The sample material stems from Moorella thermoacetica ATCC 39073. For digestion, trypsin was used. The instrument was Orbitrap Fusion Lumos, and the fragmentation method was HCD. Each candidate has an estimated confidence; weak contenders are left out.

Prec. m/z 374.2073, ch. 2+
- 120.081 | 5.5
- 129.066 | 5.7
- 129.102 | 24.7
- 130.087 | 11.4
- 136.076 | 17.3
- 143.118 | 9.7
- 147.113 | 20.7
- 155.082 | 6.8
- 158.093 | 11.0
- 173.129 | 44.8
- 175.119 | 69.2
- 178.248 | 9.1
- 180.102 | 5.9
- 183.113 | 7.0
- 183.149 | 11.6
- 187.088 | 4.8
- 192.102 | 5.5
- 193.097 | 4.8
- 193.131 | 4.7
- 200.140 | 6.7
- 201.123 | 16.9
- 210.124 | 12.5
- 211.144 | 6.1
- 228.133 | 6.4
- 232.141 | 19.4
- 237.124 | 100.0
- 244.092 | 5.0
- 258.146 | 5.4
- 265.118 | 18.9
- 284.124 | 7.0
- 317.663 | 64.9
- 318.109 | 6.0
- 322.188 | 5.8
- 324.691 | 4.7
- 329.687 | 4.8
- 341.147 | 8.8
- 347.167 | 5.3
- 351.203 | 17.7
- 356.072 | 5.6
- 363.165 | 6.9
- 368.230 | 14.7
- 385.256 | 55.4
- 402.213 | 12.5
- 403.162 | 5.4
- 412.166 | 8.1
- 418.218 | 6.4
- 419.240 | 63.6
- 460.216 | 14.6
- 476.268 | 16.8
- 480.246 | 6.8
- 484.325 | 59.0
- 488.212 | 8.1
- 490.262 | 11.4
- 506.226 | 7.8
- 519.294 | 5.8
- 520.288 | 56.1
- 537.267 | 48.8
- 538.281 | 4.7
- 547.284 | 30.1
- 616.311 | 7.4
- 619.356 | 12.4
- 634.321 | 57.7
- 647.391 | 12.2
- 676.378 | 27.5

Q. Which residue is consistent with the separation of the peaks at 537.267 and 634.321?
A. Observed 97.054, residue mass 97.053, matched to proline (P).

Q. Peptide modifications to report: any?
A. No.

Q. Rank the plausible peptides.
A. LPGEGFK
Estimated probability: 0.99

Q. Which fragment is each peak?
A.
317.663 → y6++
634.321 → y6
537.267 → y5
129.102 → y1-H2O
147.113 → y1
351.203 → y3
183.149 → a2
130.087 → y1-NH3
341.147 → int PGEG
488.212 → int PGEGF
616.311 → y6-H2O
284.124 → int PGE
480.246 → y4
211.144 → b2
120.081 → imm F
244.092 → int GEG
193.131 → b2-H2O
Probable co-eluting peptide: AGVTPFR [z=2] - b2 129.066, y1 175.119, b3 228.133, y2 322.188, y3 419.240, y4 520.288, y5 619.356, y6 676.378